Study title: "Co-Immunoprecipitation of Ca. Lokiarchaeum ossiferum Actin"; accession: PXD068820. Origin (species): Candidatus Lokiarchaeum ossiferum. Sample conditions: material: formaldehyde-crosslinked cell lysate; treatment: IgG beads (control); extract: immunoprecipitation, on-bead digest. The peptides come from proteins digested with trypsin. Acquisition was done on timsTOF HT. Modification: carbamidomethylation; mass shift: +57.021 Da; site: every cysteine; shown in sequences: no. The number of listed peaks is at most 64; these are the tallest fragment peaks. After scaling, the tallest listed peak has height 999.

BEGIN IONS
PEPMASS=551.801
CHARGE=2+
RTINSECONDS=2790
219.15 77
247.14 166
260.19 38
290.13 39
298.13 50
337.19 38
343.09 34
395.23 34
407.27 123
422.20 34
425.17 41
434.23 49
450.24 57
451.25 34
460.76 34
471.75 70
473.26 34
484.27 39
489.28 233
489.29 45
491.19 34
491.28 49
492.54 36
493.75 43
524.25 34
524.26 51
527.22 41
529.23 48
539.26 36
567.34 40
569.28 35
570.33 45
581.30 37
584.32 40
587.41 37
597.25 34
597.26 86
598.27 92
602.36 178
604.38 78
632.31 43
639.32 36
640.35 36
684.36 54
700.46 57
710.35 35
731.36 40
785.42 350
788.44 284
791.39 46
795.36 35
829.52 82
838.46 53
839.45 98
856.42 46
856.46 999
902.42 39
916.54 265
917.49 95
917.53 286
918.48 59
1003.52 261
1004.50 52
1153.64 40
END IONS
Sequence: VFATNYFLK
ID confidence: 0.99
Modifications: none
Matched intensity: 40%
Backbone bonds with an ion: 7 of 8
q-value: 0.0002
Precursor neutral mass: 1101.587 Da
Residues the ladder does not order: L8-K9
Ion assignments: 219.15 (a2+), 247.14 (b2+), 260.19 (y2+), 407.27 (y3+), 493.75 (y8-NH3++), 570.33 (y4+), 684.36 (y5+), 785.42 (y6+), 838.46 (y7-H2O+), 839.45 (y7-NH3+), 856.46 (y7+), 1003.52 (y8+)